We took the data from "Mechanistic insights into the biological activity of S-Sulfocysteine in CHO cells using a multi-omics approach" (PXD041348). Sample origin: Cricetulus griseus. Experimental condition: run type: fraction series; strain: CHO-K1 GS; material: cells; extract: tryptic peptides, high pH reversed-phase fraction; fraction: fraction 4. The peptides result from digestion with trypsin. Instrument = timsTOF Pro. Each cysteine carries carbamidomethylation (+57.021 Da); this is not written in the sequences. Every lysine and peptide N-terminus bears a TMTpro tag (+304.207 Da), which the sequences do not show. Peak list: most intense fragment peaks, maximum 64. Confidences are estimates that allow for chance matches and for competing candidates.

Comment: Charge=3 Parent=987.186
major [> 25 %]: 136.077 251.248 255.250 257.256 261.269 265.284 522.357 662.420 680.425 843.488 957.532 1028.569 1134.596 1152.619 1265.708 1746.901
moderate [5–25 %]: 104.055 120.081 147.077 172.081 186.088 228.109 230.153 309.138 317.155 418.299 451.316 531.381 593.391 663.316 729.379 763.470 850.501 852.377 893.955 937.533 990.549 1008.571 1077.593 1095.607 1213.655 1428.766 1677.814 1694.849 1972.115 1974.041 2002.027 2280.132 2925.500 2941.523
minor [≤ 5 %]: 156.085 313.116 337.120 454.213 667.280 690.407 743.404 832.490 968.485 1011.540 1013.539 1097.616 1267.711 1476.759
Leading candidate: ILMTSSASGIYGNFGQANYSAAK
Probability correct: 99%
Modifications: only the fixed ones | Chemical formula: C119[13C]14H209N29[15N]4O40S | Calculated mass: 2958.5406 Da | Intensity explained: 50% | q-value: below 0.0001 | Order not shown by the fragments: G12-F14, G15-Q16
Annotation:
immonium M	104.055
immonium F	120.081
immonium Y	136.077
internal GQ	186.088
b1	418.299
y1	451.316
y2	522.357
b2	531.381
y3	593.391
b3	662.420
y4	680.425
b4	763.470
b5-18	832.490
y5	843.488
b5	850.501
b6	937.533
y6	957.532
b7	1008.571
y7-17	1011.540
y7	1028.569
b8-18	1077.593
b8	1095.607
b9	1152.619
y9	1213.655
b10	1265.708
b11	1428.766
y13-17	1677.814
y13	1694.849
b14	1746.901
b19	2280.132